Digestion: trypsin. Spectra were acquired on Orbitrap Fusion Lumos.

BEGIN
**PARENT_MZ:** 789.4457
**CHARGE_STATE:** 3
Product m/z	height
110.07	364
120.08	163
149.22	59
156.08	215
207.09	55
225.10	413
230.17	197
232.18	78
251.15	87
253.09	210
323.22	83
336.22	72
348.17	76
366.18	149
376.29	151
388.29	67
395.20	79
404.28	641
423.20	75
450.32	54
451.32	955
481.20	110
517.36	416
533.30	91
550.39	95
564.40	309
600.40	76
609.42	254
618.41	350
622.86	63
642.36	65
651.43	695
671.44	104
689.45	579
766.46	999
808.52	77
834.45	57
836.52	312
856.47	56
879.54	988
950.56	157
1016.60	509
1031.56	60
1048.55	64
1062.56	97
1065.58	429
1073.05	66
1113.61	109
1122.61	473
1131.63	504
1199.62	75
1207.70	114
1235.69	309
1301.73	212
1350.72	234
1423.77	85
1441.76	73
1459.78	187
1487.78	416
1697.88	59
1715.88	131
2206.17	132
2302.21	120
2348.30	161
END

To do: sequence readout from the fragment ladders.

Converting the precursor at m/z 789.4457 (3+) to neutral mass gives 2365.315 Da.

With water plus a proton (19.018) as the starting point, the y ladder from the C-terminus reads:
y1 451.32: +432.30 = K(+304.21)
y2 564.40: +113.08 = L/I
y3 651.43: +87.03 = S
y4 766.46: +115.03 = D
y5 879.54: +113.08 = L/I
y6 1016.60: +137.06 = H
y7 1131.63: +115.03 = perhaps D
y9 1301.73: +170.10 = a gap that could be A + V, or G + L/I
Final y -> MH+: 1064.59 = residues not identified by this step

b series, read from the N-terminus, starting from a proton (1.007):
b1 404.28: +403.27 = V with the terminal +304.21
b2 517.36: +113.08 = L/I
b3 618.41: +101.05 = T
b4 689.45: +71.04 = A
b5 836.52: +147.07 = F
b6 950.56: +114.04 = N
b7 1065.58: +115.02 = D
b8 1122.61: +57.03 = G
b9 1235.69: +113.08 = L/I
b10 1350.72: +115.03 = perhaps D
b11 1487.78: +137.06 = H
b13 1715.88: +228.10 = a gap that could be D + L/I, or E + V, or M + P, or N + N
Whole peptide (MH+, less water) minus the last b ion: 632.43 = residues not identified by this step

Result: (+304.21)-VLTAFNDGL<115.03>HLDSLK(+304.21), incomplete where a mass is shown. L is written for L/I.

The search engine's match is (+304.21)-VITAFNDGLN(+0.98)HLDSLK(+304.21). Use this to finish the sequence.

115.03 = N(+0.98) (calculated 115.027)
Whole peptide: calculated 2365.314 Da, measured 2365.315.

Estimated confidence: almost certain
Annotated peaks: 451.32 is y1, 564.40 is y2, 651.43 is y3, 766.46 is y4, 879.54 is y5, 1016.60 is y6, 1131.63 is y7, 622.86 is y8^2, 1301.73 is y9, 404.28 is b1, 517.36 is b2, 618.41 is b3, 689.45 is b4, 836.52 is b5, 950.56 is b6, 1065.58 is b7, 1122.61 is b8, 1235.69 is b9, 1350.72 is b10, 1487.78 is b11, 1715.88 is b13, 1113.61 is y7-H2O, 642.36 is y9-H2O^2, 600.40 is b3-H2O, 671.44 is b4-H2O, 1697.88 is b13-H2O, 376.29 is a1, 808.52 is a5, 1207.70 is a9, 1459.78 is a11, 225.10 is N(+0.98)H-CO internal, 251.15 is HL internal, 253.09 is N(+0.98)H internal, 366.18 is LN(+0.98)H internal, 423.20 is GLN(+0.98)H internal, 481.20 is N(+0.98)HLD internal, 110.07 is imm. H, 120.08 is imm. F